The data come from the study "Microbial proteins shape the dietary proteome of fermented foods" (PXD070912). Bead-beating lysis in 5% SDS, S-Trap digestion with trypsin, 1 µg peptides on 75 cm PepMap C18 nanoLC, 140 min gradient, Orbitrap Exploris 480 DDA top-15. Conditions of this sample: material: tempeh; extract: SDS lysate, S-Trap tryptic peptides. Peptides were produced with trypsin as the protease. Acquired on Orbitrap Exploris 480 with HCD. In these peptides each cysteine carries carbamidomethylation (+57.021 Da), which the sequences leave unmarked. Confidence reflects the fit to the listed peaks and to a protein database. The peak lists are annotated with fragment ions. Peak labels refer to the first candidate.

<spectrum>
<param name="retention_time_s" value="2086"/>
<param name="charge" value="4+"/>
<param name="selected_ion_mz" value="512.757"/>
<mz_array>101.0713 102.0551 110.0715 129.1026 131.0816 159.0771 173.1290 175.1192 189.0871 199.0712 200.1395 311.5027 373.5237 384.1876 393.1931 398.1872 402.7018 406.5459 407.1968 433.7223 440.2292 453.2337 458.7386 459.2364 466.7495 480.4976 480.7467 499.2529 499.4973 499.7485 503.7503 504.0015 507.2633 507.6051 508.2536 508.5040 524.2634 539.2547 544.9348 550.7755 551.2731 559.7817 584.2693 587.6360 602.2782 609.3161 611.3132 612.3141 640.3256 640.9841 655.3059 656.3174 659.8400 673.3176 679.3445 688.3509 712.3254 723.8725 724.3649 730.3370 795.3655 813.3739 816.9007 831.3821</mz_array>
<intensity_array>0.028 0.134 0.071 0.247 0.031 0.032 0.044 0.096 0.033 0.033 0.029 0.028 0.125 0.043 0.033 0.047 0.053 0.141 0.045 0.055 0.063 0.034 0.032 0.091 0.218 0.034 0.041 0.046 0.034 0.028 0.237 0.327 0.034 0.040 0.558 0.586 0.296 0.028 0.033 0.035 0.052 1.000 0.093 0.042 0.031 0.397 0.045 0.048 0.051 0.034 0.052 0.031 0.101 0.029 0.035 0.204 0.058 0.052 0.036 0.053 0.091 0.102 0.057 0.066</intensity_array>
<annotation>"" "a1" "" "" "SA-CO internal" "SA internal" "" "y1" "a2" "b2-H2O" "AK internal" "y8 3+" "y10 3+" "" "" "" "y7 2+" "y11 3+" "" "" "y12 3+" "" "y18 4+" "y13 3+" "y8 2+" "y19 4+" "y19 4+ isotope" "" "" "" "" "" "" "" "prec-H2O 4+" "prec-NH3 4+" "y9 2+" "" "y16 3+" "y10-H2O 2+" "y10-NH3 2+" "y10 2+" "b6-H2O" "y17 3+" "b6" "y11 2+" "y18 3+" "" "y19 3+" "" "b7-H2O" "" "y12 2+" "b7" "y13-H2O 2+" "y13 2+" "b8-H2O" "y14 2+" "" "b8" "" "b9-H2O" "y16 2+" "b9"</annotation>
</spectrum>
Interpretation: ESAKDAAGTVADKSREGAER, probability 0.99
Formula: C81H138N28O34
Intensity explained: 76%
Bond coverage: 13 of 19
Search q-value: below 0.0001